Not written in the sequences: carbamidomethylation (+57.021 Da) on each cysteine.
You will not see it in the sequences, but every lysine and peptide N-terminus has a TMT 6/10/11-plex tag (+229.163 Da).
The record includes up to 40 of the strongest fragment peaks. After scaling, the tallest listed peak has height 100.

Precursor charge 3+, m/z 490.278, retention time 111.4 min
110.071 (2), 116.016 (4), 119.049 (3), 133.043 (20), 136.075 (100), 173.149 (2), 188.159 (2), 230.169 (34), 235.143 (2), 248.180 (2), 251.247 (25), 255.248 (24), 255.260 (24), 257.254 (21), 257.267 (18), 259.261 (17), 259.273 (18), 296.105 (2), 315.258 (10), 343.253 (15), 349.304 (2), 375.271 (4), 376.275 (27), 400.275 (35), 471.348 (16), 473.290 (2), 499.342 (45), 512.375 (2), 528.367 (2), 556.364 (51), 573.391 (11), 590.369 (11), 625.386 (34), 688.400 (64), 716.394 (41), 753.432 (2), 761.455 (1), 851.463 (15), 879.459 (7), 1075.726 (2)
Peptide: IGVGCYVDK (99%)
Mods: only the fixed ones; Elemental formula: C60[13C]8H111N13[15N]2O18S; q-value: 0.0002; Precursor neutral mass: 1467.812 Da
Marked peaks: imm Y at 136.075 | a5 at 688.400 | b4 at 556.364 | b3 at 499.342 | b5 at 716.394 | b2 at 400.275 | cleaved tag at 230.169 | y1 at 376.275 | imm C(cam) at 133.043 | a3 at 471.348 | a6 at 851.463 | b1 at 343.253 | y3 at 590.369 | a1 at 315.258 | b6 at 879.459 | y2-H2O at 473.290 | a4 at 528.367 | y4 at 753.432

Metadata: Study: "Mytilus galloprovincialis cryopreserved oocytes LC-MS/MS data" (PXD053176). The origin of the sample is Mytilus galloprovincialis. The digestion used trypsin. For these measurements the instrument was LTQ Orbitrap Elite.